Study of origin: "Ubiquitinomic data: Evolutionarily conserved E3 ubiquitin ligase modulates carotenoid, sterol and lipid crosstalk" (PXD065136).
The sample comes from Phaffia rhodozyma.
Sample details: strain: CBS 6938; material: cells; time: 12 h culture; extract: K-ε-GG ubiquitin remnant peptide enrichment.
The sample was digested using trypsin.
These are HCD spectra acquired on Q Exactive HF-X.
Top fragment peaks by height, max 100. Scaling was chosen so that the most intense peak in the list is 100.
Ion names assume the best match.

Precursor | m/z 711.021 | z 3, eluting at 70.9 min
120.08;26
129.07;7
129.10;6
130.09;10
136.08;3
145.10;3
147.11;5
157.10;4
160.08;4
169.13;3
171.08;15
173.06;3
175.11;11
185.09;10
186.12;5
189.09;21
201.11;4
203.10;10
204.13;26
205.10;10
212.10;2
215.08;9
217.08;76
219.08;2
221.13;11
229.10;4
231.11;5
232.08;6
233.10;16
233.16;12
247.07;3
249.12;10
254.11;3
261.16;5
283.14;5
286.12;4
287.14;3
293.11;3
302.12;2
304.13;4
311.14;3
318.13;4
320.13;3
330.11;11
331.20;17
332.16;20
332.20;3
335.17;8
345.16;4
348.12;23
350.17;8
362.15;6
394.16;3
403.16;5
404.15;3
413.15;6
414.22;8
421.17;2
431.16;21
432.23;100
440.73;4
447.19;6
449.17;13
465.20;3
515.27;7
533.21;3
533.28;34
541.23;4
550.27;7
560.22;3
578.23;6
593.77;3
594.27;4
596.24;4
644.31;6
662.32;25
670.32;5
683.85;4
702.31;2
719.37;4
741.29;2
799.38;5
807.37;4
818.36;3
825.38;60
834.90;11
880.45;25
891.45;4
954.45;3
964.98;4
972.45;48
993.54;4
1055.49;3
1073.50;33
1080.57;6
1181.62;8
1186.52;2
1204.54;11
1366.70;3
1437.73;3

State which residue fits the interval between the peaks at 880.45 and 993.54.
Subtraction gives 113.09, which matches the residue mass of leucine or isoleucine (L/I) (113.08).

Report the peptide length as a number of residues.
The peptide is 20 residues long.

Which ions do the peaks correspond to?
120.08 [imm(F)], 129.10 [y1-H2O], 130.09 [y1-NH3], 147.11 [y1], 157.10 [y3-H2O(2+)], 175.11 [a2], 185.09 [b2-H2O], 203.10 [b2], 331.20 [y3], 332.16 [b3-H2O], 332.20 [FIA internal], 345.16 [IAC(+57.02) internal], 350.17 [b3], 440.73 [y8(2+)], 670.32 [y6], 683.85 [y13(2+)], 719.37 [y14(2+)], 799.38 [y15(2+)], 834.90 [y16(2+)], 880.45 [y8], 891.45 [y17(2+)], 964.98 [y18(2+)], 993.54 [y9], 1080.57 [y10], 1181.62 [y11], 1366.70 [y13], 1437.73 [y14]

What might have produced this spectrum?
TTFIAC(+57.02)AGQTSLPLSHDPSK [99%]
Probable co-eluting peptide: TDMTFYETPMGK [z=2] - 204.13 [y2], 217.08 [b2], 335.17 [y3], 348.12 [b3], 432.23 [y4], 449.17 [b4], 533.28 [y5], 596.24 [b5], 662.32 [y6], 825.38 [y7], 972.45 [y8], 1073.50 [y9], 1204.54 [y10]